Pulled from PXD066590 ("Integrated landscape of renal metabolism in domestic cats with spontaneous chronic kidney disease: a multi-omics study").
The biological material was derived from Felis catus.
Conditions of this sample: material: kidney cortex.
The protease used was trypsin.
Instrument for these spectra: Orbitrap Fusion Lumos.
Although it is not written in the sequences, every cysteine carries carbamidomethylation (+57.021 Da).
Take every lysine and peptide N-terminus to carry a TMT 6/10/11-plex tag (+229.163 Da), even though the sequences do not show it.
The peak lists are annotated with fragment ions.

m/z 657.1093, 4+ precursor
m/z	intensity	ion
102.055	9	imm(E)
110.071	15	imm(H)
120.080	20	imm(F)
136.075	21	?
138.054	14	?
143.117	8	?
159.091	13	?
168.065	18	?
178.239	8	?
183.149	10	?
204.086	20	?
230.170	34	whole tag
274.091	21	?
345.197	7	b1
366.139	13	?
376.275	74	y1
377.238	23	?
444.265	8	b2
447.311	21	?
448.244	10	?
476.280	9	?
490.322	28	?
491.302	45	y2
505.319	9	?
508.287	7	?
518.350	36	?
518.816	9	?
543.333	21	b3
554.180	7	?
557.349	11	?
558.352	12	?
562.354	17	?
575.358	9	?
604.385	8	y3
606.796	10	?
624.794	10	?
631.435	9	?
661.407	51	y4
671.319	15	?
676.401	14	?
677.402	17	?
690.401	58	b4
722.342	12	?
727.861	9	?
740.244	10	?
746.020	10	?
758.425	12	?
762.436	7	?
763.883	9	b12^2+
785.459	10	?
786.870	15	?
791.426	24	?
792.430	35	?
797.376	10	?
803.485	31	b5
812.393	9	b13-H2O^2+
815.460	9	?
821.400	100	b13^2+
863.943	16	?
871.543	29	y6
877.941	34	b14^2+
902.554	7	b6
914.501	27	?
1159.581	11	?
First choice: DVVFIVGEGEDHDIPIGIDK (99%)
Modifications: only the fixed ones | Chemical formula: C113[13C]8H191N25[15N]2O37 | Calculated monoisotopic mass: 2624.4103 Da | Precursor error: -0.9 ppm | Explained intensity: 47% | Bonds covered: 13 of 19 | Order taken from the database: G7-H12, P15-I16